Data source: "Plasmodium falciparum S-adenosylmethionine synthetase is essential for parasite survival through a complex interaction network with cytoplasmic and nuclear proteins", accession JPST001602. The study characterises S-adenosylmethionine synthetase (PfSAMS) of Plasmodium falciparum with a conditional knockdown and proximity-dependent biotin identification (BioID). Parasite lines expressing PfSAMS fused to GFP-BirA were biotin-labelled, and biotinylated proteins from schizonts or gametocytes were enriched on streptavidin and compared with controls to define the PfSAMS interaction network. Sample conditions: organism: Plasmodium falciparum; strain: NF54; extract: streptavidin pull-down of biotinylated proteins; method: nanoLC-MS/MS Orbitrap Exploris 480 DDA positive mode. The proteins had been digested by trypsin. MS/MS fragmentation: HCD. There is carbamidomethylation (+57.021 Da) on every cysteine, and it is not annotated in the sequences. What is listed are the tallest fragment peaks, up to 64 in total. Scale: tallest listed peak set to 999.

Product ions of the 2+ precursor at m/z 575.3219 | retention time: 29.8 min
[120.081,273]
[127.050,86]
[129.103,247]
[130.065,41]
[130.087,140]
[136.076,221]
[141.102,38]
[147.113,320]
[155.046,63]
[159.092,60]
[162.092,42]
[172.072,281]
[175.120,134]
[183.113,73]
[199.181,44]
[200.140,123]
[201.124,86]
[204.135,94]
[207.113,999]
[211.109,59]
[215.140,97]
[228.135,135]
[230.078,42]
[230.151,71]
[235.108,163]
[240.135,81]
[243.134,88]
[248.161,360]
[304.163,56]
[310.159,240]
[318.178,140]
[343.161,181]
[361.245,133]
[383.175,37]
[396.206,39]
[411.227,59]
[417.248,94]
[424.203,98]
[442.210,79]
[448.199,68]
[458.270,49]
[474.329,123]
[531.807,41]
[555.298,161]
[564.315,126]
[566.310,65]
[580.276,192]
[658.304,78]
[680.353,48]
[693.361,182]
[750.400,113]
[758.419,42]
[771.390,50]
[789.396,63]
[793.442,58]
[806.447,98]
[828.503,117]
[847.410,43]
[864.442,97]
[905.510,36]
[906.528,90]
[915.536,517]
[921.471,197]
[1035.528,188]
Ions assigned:
* 147.113 = y1+
* 248.161 = y2+
* 361.245 = y3+
* 474.329 = y4+
* 828.503 = y5+
* 915.536 = y6+
* 458.270 = y6++
* 531.807 = y7++
* 235.108 = b2+
* 789.396 = b5+
* 129.103 = y1-H2O+
* 130.087 = y1-NH3+
* 230.151 = y2-H2O+
* 658.304 = b4-H2O+
* 771.390 = b5-H2O+
* 207.113 = a2+
* 215.140 = int IT
* 424.203 = int SK(+226.08)-H2O
* 442.210 = int SK(+226.08)
* 555.298 = int SK(+226.08)L
* 120.081 = Imm-F
Putative peptide: SFSK(+226.08)LITK (90%)
Modifications: biotinylation on K4
Formula: C53H88N12O14S
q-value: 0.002